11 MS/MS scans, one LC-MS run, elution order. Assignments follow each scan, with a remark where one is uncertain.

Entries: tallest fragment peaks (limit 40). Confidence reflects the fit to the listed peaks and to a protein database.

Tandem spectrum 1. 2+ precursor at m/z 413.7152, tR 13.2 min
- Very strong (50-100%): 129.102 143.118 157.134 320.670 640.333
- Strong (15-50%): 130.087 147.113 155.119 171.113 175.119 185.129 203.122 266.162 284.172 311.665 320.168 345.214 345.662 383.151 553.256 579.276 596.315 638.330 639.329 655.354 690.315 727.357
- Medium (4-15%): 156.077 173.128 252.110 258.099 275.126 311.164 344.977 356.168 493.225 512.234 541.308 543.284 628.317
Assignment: VMNHPTK (confidence 0.99)
Monoisotopic mass: 825.4167 Da
Error: -1.0 ppm
Matched intensity: 24%
Bonds covered: 5 of 6
Peak assignments: 129.102 y1-H2O | 130.087 y1-NH3 | 147.113 y1 | 203.122 a2 | 345.214 y3 | 579.276 b5 | 596.315 y5 | 727.357 y6

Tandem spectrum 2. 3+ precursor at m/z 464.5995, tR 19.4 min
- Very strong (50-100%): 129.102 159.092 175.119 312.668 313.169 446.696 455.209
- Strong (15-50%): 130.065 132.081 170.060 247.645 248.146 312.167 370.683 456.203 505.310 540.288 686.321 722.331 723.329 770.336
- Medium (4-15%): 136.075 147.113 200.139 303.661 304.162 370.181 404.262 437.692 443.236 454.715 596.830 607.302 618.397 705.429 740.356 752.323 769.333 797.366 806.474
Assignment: AKLDGTTSLTTKR (confidence 0.90)
Monoisotopic mass: 1390.7780 Da
Error: -0.9 ppm
Matched intensity: 15%
Bonds covered: 8 of 12
Taxon: Dicentrarchus labrax
Peak assignments: 175.119 y1 | 200.139 b2 | 404.262 y3 | 505.310 y4 | 540.288 y10++ | 596.830 y11++ | 618.397 y5 | 705.429 y6 | 806.474 y7

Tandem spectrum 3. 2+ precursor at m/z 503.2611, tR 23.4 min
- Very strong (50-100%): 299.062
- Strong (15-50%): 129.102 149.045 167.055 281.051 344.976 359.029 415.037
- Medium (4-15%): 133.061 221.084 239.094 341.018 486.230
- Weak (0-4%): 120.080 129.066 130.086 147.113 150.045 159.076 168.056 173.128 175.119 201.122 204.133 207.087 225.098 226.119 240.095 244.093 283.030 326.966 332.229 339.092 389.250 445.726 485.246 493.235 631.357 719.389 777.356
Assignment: TGQGC(cam)IITR (confidence 0.90)
Monoisotopic mass: 1004.5073 Da
Error: +0.3 ppm
Matched intensity: 2%
Bonds covered: 4 of 8
Taxon: Dicentrarchus labrax
Peak assignments: 159.076 b2 | 175.119 y1 | 389.250 y3 | 719.389 y6

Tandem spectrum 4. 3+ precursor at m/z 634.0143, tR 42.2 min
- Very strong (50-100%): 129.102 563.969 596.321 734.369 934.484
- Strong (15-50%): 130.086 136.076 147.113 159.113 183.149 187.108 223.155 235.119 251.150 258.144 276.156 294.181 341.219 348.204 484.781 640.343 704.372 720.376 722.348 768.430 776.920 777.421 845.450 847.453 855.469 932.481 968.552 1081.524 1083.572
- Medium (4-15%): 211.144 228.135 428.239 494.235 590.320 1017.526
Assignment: LPHLENLDLSKNHLEK (confidence 0.99)
Monoisotopic mass: 1899.0214 Da
Error: -0.2 ppm
Matched intensity: 61%
Bonds covered: 12 of 15
Taxon: Dicentrarchus labrax
Peak assignments: 129.102 y1-H2O | 130.086 y1-NH3 | 147.113 y1 | 183.149 a2 | 211.144 b2 | 258.144 y2-H2O | 276.156 y2 | 348.204 b3 | 428.239 y7++ | 484.781 y8++ | 494.235 int HLEN | 563.969 y14+++ | 596.321 y15+++ | 640.343 y5 | 704.372 b6 | 720.376 y12++ | 768.430 y6 | 776.920 y13++ | 777.421 y13++ isotope | 845.450 y14++ | 855.469 y7 | 932.481 b8 | 968.552 y8 | 1083.572 y9
Probably co-isolated: SVM(ox)SLTESELR [z=2] - 187.108 b2 | 734.369 y6 | 847.453 y7 | 934.484 y8 | 1081.524 y9

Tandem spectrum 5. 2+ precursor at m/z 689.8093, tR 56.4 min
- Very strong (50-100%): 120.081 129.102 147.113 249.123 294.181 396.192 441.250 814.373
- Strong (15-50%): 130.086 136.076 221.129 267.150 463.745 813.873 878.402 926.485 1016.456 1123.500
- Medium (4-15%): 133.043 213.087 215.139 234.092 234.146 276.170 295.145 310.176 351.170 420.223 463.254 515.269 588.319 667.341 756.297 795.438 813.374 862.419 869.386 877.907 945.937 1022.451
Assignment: FSQFLC(cam)EEYR (confidence 0.90)
Monoisotopic mass: 1377.6023 Da
Error: +1.2 ppm
Matched intensity: 15%
Bonds covered: 3 of 9
Taxon: Dicentrarchus labrax
Peak assignments: 120.081 immonium F | 133.043 immonium C(cam) | 136.076 immonium Y | 756.297 y5 | 869.386 y6 | 1016.456 y7

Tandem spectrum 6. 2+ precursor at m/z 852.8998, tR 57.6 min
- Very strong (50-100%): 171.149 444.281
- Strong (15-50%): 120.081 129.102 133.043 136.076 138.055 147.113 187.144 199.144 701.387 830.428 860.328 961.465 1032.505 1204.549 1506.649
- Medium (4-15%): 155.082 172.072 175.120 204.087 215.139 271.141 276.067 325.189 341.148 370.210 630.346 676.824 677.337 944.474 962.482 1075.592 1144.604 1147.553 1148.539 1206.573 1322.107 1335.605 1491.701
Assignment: VVGNMGDAMEAADP(ox)AIK (confidence 0.99)
Monoisotopic mass: 1703.7859 Da
Error: -0.5 ppm
Matched intensity: 58%
Bonds covered: 10 of 16
Taxon: Dicentrarchus labrax
Peak assignments: 129.102 y1-H2O | 147.113 y1 | 171.149 a2 | 172.072 int GN | 199.144 b2 | 271.141 int VGN | 370.210 b4 | 444.281 y4 | 630.346 y6 | 701.387 y7 | 830.428 y8 | 961.465 y9 | 1032.505 y10 | 1204.549 y12 | 1335.605 y13 | 1506.649 y15

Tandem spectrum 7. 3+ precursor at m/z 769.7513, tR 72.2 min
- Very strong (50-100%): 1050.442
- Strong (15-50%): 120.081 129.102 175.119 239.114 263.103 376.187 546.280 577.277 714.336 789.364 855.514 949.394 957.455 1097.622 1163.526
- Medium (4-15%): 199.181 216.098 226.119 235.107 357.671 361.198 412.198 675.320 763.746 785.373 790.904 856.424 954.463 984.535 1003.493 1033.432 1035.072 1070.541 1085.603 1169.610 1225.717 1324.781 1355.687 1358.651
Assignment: HTADMDALKVKLEPIVEELR (confidence 0.90)
Monoisotopic mass: 2306.2304 Da
Error: +0.7 ppm
Matched intensity: 16%
Bonds covered: 7 of 19
Taxon: Dicentrarchus labrax
Peak assignments: 175.119 y1 | 239.114 b2 | 763.746 prec-H2O+++ | 984.535 y8 | 1035.072 y18++ | 1085.603 y19++ | 1097.622 y9 | 1225.717 y10 | 1324.781 y11
Probably co-isolated: FDILTC(cam)NEGQWR [z=2] - 263.103 b2 | 361.198 y2 | 376.187 b3 | 546.280 y4 | 675.320 y5 | 789.364 y6 | 949.394 y7 | 1050.442 y8 | 1163.526 y9

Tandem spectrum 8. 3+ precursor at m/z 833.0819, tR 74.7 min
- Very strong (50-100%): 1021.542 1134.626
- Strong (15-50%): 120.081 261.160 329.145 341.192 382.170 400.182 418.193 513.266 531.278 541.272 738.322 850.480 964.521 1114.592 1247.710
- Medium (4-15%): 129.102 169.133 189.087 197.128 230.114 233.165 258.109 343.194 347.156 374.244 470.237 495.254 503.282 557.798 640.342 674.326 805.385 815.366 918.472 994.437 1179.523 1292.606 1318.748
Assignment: M(ox)TDDLKQISSFTPVLQEC(cam)IQK (confidence 0.60)
Peak assignments: 120.081 immonium F | 129.102 y1-H2O | 557.798 y9++ | 805.385 y6 | 918.472 y7 | 1114.592 y9
Probably co-isolated: FLILNAQQPDGM(ox)FR [z=2] - 261.160 b2 | 374.244 b3 | 738.322 y6 | 994.437 y8 | 1179.523 y10 | 1292.606 y11

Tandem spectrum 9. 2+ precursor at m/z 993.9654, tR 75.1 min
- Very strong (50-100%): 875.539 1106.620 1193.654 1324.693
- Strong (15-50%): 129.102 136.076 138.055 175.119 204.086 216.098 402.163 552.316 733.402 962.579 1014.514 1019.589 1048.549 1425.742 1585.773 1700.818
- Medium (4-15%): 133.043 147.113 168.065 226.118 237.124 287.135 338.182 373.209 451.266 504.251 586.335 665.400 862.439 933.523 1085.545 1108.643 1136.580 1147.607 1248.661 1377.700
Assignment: TNADC(cam)TMSSGSPLLTLYR (confidence 0.99)
Monoisotopic mass: 1985.9187 Da
Error: -1.2 ppm
Matched intensity: 64%
Bonds covered: 14 of 17
Taxon: Dicentrarchus labrax
Peak assignments: 133.043 immonium C(cam) | 136.076 immonium Y | 175.119 y1 | 216.098 b2 | 287.135 b3 | 338.182 y2 | 402.163 b4 | 451.266 y3 | 552.316 y4 | 665.400 y5 | 875.539 y7 | 1019.589 y9 | 1106.620 y10 | 1193.654 y11 | 1324.693 y12 | 1425.742 y13 | 1585.773 y14

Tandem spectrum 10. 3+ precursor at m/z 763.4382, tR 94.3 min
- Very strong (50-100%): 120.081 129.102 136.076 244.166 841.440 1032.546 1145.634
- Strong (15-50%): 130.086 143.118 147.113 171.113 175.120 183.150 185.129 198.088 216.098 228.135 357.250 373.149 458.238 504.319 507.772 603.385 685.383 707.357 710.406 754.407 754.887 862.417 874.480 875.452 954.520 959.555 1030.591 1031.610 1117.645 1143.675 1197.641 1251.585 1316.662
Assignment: FRQLSLETGILAENIVFLPK (confidence 0.99)
Monoisotopic mass: 2287.2940 Da
Error: -0.5 ppm
Matched intensity: 45%
Bonds covered: 10 of 19
Taxon: Dicentrarchus labrax
Peak assignments: 120.081 immonium F | 129.102 y1-H2O | 130.086 y1-NH3 | 147.113 y1 | 244.166 y2 | 357.250 y3 | 504.319 y4 | 507.772 b9-H2O++ | 603.385 y5 | 874.480 b7 | 959.555 y8 | 1030.591 y9 | 1032.546 b9 | 1143.675 y10 | 1145.634 b10

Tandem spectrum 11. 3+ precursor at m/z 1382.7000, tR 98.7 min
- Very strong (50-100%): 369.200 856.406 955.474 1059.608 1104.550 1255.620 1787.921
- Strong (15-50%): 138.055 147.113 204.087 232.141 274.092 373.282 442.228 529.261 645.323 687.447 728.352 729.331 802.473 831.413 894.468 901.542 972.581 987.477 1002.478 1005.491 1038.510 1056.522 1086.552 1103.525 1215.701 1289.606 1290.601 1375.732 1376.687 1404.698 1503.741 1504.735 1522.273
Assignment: VSLEFSPSSAVPGEETTLQVTAQPDSLC(cam)GVSAVDQSVLIK (confidence 0.90)
Monoisotopic mass: 4145.0726 Da
Error: +1.3 ppm
Matched intensity: 50%
Bonds covered: 12 of 39
Peak assignments: 147.113 y1 | 373.282 y3 | 442.228 int PSSAV | 645.323 b6-H2O | 687.447 y6 | 802.473 y7 | 894.468 y17++ | 901.542 y8 | 972.581 y9 | 987.477 b10-H2O | 1005.491 b10 | 1059.608 y10 | 1086.552 b11-H2O | 1104.550 b11 | 1215.701 y12 | 1375.732 y13 | 1376.687 prec-H2O+++ | 1787.921 y17
Probably co-isolated: DNQQMHSSASNGMTLALEQGDQLSVTLWTGNSIFDHGR [z=3] - 232.141 y2 | 369.200 y3 | 831.413 y7 | 1002.478 y9 | 1103.525 y10 | 1289.606 y11 | 1503.741 y13

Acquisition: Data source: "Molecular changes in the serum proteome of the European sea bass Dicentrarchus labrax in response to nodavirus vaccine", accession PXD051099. Organism(s): Dicentrarchus labrax. The protein sample was treated with trypsin for digestion. Measurements were performed with Orbitrap Exploris 480 as the instrument.